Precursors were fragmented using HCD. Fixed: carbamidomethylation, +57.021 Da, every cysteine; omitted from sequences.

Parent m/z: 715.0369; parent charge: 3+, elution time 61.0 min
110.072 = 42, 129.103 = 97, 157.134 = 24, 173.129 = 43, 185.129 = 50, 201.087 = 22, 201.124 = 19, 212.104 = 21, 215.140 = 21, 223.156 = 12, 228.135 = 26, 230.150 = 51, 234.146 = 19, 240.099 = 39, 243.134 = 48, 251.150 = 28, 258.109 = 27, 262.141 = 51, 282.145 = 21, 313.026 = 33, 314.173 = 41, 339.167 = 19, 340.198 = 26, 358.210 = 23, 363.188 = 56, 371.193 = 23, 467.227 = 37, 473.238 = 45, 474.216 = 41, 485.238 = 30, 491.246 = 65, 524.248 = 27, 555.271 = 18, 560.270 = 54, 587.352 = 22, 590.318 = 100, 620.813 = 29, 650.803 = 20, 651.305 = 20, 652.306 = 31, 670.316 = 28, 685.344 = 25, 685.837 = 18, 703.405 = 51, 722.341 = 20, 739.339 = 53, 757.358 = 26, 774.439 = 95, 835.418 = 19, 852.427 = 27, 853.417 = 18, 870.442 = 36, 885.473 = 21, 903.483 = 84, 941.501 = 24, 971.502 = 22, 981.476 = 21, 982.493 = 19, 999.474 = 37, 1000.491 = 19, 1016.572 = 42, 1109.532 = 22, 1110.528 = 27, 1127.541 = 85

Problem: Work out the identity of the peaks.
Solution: y2 at 262.141; y3 at 363.188; y4 at 491.246; y5 at 590.318; y6 at 703.405; y7 at 774.439; y8 at 903.483; y9 at 1016.572; b5 at 485.238; b7 at 670.316; b8 at 757.358; b9 at 870.442; b10 at 999.474; b11 at 1127.541; y4-H2O at 473.238; y4-NH3 at 474.216; y8-H2O at 885.473; b3-H2O at 282.145; b4-H2O at 339.167; b5-H2O at 467.227; b6-H2O at 524.248; b7-H2O at 652.306; b8-H2O at 739.339; b9-H2O at 852.427; b9-NH3 at 853.417; b10-H2O at 981.476; b11-H2O at 1109.532; b11-NH3 at 1110.528; AL-CO internal at 157.134; SL-CO internal at 173.129; AL internal at 185.129; EA internal at 201.087; SL internal at 201.124; LE-CO internal at 215.140; VQ internal at 228.135; TK internal at 230.150; EQ-H2O internal at 240.099; LE internal at 243.134; EQ internal at 258.109; LEA internal at 314.173; QTK-H2O internal at 340.198; QTK internal at 358.210; LEQ internal at 371.193

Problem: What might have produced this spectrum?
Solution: EGLGQGQSLEQLEALVQTKD, probability 99%

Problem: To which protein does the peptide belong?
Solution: Homer protein homolog 3 (HOMER3, Q9NSC5), residues 249 to 268.

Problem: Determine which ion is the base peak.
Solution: m/z 590.318, ion y5, the last 5 residues (VQTKD), charge 1+.